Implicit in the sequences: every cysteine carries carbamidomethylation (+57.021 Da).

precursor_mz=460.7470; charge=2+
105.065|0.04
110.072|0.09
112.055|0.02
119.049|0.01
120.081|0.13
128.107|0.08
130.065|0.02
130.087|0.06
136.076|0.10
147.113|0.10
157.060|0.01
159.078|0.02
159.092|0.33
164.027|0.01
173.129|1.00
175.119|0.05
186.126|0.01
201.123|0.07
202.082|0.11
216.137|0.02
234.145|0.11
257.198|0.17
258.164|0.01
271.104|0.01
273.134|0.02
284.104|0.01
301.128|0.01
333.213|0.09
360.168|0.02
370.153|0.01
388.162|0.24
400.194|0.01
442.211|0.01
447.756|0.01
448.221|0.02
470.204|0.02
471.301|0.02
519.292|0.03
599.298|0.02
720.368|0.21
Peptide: SISNWVSK (prob. 0.99)
Mods: none
Formula: C41H65N11O13
Error: +3.4 ppm
Intensity explained: 72%
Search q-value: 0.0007
Residues whose order the peaks leave open: S1-I2, S3-N4
What each peak is:
  130.09 y1-NH3
  147.11 y1
  159.09 immonium W
  173.13 a2
  201.12 b2
  202.08 SN internal
  216.14 y2-H2O
  234.15 y2
  273.13 NW-CO internal
  301.13 NW internal
  333.21 y3
  370.15 SNW-H2O internal
  388.16 SNW internal
  400.19 NWV internal
  519.29 y4
  720.37 y6

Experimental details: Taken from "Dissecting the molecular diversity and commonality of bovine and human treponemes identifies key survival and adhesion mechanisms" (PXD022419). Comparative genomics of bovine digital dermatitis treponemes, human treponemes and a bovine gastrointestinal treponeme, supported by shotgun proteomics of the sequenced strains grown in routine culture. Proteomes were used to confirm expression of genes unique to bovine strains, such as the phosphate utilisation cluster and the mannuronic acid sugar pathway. The digestion used trypsin. Acquisition was done on Q Exactive.